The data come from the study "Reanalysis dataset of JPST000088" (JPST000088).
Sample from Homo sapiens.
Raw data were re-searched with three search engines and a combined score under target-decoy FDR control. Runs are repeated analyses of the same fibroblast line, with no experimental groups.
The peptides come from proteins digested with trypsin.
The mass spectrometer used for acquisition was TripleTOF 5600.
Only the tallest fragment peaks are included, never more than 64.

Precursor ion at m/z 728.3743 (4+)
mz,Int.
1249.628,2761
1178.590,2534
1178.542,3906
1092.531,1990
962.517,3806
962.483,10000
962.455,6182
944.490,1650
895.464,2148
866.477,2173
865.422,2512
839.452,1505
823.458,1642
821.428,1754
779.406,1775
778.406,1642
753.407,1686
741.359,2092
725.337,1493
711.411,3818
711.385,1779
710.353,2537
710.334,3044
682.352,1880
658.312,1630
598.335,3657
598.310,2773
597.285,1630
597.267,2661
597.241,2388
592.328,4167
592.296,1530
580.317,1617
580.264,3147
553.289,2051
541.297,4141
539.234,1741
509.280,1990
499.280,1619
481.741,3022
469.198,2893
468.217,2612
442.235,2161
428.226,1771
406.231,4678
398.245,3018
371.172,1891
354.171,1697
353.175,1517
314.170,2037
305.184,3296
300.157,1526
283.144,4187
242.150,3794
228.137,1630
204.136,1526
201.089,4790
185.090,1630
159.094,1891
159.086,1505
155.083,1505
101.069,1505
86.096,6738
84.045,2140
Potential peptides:
* AEIQVGLQPGQGEQLLASEPSWWTTGK: 0.99
Mods: none; Chemical formula: C130H200N34O42; Calculated monoisotopic mass: 2909.4559 Da; Precursor error: +4.2 ppm; Intensity explained: 42%; Bonds covered: 13 of 26; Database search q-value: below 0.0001; Residues whose order the peaks leave open: A1-E2, P9-A17, S18-E19, S21-W23, G26-K27
Assigned peaks: 204.136 y2 | 305.184 y3 | 406.231 y4 | 865.422 y7 | 962.483 y8 | 481.741 y8++ | 1178.542 y10 | 201.089 b2 | 314.170 b3 | 442.235 b4 | 541.297 b5 | 598.310 b6 | 711.411 b7 | 839.452 b8 | 580.317 b6-H2O | 283.144 int QPG | 371.172 int PSW | 597.267 int PGQGEQ | 84.045 Imm-E-H2O | 86.096 Imm-L/I | 159.094 Imm-W